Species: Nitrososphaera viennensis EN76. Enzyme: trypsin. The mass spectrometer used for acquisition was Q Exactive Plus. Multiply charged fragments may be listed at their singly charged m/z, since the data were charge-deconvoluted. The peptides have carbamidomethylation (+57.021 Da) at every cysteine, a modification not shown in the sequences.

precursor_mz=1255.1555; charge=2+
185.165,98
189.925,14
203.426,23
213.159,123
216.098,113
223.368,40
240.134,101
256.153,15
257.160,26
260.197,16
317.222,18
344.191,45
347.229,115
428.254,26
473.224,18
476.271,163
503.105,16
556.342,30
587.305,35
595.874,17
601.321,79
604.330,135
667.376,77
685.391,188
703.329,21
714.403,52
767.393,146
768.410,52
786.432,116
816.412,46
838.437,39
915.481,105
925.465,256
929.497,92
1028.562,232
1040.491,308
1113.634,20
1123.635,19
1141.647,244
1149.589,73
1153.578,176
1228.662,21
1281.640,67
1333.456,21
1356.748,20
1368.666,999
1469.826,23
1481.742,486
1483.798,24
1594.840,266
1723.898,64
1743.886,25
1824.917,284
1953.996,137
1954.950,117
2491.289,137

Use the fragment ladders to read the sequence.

The precursor's neutral mass is 2508.296 Da, given m/z 1255.1555 and charge 2+.

y ladder as read from the C-terminus, with water plus a proton (19.018) as the base:
y2 260.197: +241.179 = possibly K + L/I
y3 347.229: +87.032 = S
y4 476.271: +129.042 = E
y5 604.330: +128.059 = Q
y6 767.393: +163.063 = Y
y7 838.437: +71.044 = A
y8 925.465: +87.028 = S
y9 1040.491: +115.026 = D
y10 1153.578: +113.087 = L/I
y11 1281.640: +128.062 = Q
y12 1368.666: +87.026 = S
y13 1481.742: +113.076 = L/I
y14 1594.840: +113.098 = L/I
y15 1723.898: +129.058 = E
y17 1953.996: +230.098 = possibly E + T, or M + V
How far from the last y ion to MH+? 555.31 = residues not identified by this step

b ladder (N-terminus first), start = proton (1.007):
b2 213.159: +212.152 = possibly L/I + V
b4 428.254: +215.095 = possibly N + T, or Q + S
b5 556.342: +128.088 = K
b6 685.391: +129.049 = E
b7 786.432: +101.041 = T
b8 915.481: +129.049 = E
b9 1028.562: +113.081 = L/I
b10 1141.647: +113.085 = L/I
b11 1228.662: +87.015 = S

Sequence with mass gaps: {212.152}{215.095}KETELLSQLDSAYQES{241.179}. Any L could be I.

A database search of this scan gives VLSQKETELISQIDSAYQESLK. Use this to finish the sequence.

The gap of 212.152 is VL, calculated 212.152.
The gap of 215.095 is SQ, calculated 215.091.
The gap of 241.179 is LK, calculated 241.179.
Calculated mass 2508.296 Da; observed 2508.296 Da.

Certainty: 0.99
Fragment annotation:
  185.165 a2
  213.159 b2
  216.098 int(SQ)
  257.160 int(QK)
  260.197 y2
  344.191 int(SQK)
  347.229 y3
  428.254 b4
  473.224 int(ETEL)
  476.271 y4
  556.342 b5
  587.305 y5-NH3
  604.330 y5
  667.376 b6-H2O
  685.391 b6
  767.393 y6
  786.432 b7
  838.437 y7
  915.481 b8
  925.465 y8
  1028.562 b9
  1040.491 y9
  1123.635 b10-H2O
  1141.647 b10
  1153.578 y10
  1228.662 b11
  1281.640 y11
  1356.748 b12
  1368.666 y12
  1469.826 b13
  1481.742 y13
  1594.840 y14
  1723.898 y15
  1824.917 y16
  1953.996 y17